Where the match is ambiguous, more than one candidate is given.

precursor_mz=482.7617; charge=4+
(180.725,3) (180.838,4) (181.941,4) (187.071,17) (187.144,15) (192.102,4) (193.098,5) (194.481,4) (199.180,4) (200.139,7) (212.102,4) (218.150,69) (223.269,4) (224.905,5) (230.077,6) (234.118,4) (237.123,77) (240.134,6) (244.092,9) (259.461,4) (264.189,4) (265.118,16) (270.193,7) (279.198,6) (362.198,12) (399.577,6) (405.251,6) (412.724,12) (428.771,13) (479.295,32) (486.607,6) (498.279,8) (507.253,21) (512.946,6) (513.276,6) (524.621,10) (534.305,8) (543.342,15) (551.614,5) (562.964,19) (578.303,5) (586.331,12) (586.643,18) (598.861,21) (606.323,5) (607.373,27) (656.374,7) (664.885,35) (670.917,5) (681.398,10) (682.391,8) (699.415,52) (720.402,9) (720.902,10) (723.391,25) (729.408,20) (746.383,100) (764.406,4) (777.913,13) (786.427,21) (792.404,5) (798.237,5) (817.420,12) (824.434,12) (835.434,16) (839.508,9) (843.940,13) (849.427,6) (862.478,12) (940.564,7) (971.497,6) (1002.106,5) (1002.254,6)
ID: AVADNEDQKTGIEIIRR - confident
Molecular formula: C80H138N26O29; Precursor error: +2.8 ppm; Bonds covered: 10 of 16; Observed mass: 1927.018 Da; Residues the ladder does not order: A1-V2, G11-E13, I14-R17
Annotated peaks:
279.198  y4++
405.251  y10+++
428.771  y7++
479.295  y8++
486.607  y12+++
524.621  y13+++
543.342  y9++
562.964  y14+++
586.643  y15+++
598.861  y10-NH3++
607.373  y10++
656.374  y11-NH3++
664.885  y11++
720.402  y12-H2O++
720.902  y12-H2O++ M+1
729.408  y12++
777.913  y13-NH3++
786.427  y13++
835.434  y14-NH3++
839.508  y7-NH3
843.940  y14++
940.564  y8-NH3

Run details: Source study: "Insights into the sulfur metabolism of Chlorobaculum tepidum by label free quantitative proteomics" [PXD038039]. The sample was sourced from Chlorobaculum tepidum TLS. Recorded for this sample: material: whole cell lysate; time: 40 hours post incubation. Digest: trypsin. For these spectra the fragmentation method was HCD.